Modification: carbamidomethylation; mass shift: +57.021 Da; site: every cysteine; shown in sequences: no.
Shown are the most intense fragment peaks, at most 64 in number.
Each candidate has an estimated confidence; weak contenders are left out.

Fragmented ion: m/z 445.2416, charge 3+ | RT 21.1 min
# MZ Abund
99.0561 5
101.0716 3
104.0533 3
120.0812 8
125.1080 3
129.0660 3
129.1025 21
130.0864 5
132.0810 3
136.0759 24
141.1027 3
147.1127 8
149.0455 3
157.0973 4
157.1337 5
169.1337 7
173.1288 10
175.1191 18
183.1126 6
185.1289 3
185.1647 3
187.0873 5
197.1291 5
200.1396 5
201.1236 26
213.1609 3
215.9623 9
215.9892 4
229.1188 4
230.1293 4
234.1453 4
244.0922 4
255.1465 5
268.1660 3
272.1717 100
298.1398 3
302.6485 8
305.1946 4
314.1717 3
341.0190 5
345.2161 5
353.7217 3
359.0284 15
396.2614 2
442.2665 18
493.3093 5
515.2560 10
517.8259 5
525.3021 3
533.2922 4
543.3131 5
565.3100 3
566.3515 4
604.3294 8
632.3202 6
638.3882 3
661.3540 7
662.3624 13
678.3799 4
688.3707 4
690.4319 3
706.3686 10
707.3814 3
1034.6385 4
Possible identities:
  KVVESYLAGDPR (confidence 0.90)
Chemical formula: C59H96N16O19
Theoretical neutral mass: 1332.7038 Da
Mass error: -0.6 ppm
Intensity explained: 35%
Bond coverage: 4 of 11
Observed mass: 1332.703 Da
Order not shown by the fragments: K1-S5, Y6-L7, A8-D10
Annotated peaks:
- y2, 272.1717
- Imm-Y, 136.0759
- y1, 175.1191
- y5, 515.2560
- y2-NH3, 255.1465
- b5, 543.3131
- b6-H2O, 688.3707
- int(AGD), 244.0922
- b5-H2O, 525.3021

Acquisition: Source species: Echinococcus multilocularis. Experimental condition: material: metacestode vesicle tissue; method: nanoLC C18, Q Exactive, data-dependent label-free. Protease for the digest: trypsin. Which fragmentation method? HCD.